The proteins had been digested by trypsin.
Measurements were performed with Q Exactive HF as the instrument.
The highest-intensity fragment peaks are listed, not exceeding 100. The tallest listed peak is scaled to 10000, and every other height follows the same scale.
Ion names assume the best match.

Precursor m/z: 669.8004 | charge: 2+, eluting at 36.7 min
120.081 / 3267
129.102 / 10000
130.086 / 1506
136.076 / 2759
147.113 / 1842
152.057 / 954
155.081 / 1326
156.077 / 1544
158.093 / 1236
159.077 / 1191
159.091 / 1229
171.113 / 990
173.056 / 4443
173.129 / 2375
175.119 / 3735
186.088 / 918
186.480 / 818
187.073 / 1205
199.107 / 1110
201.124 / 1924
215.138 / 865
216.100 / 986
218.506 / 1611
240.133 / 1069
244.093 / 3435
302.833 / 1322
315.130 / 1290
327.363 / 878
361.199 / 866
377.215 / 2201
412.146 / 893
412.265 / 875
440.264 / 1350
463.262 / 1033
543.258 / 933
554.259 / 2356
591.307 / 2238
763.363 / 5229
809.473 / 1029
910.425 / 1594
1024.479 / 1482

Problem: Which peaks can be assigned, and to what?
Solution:
mz,ion
120.081,imm F
158.093,y1-NH3
173.056,b2
175.119,y1
186.088,internal AN
216.100,a3
244.093,b3
315.130,b4
377.215,y3
412.146,b5-NH3
591.307,y5
763.363,y7
910.425,y8
1024.479,y9

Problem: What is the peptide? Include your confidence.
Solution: DGAANFGDVDTTR [secure]

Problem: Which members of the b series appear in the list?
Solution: b2, b3 and b4.

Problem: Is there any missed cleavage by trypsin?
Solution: No, none.

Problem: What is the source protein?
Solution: Peptidase A1 domain-containing protein (CNMCM8927_002429, A0AAN6BRG2, Aspergillus lentulus), residues 254 to 266 (not unique: other genes encoding it, 3).